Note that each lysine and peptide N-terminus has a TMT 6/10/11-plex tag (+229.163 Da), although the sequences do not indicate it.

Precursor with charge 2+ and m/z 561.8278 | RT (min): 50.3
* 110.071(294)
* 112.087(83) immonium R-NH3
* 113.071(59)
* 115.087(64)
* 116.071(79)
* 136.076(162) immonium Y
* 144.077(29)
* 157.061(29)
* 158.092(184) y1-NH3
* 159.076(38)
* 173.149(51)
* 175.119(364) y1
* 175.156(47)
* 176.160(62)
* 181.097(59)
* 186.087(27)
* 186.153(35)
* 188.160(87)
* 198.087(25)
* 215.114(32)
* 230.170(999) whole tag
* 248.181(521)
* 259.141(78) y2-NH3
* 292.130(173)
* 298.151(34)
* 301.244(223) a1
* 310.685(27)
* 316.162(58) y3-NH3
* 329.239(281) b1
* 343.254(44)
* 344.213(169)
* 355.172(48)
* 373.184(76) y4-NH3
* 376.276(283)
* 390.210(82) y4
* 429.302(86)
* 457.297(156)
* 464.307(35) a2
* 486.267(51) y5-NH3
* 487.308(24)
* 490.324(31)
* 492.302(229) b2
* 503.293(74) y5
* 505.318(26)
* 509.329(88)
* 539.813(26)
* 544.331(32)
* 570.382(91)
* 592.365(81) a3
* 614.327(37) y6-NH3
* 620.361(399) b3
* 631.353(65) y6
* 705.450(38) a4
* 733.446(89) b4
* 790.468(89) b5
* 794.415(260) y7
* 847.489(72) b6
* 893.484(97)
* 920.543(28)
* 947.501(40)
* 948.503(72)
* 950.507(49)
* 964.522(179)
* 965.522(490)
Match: VYQLGGTR
Est. probability: 0.99
Modifications: only the fixed ones; Molecular formula: C47[13C]4H84N13[15N]O14; Precursor mass error: +1.3 ppm; Bond coverage: 7 of 7; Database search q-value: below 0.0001; Taxon: Homo sapiens

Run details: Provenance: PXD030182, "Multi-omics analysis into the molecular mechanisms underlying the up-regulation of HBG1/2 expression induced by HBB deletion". The sample derives from Homo sapiens. The digestion used trypsin. The peptide ions were fragmented by HCD; the mass spectrometer was LTQ Orbitrap.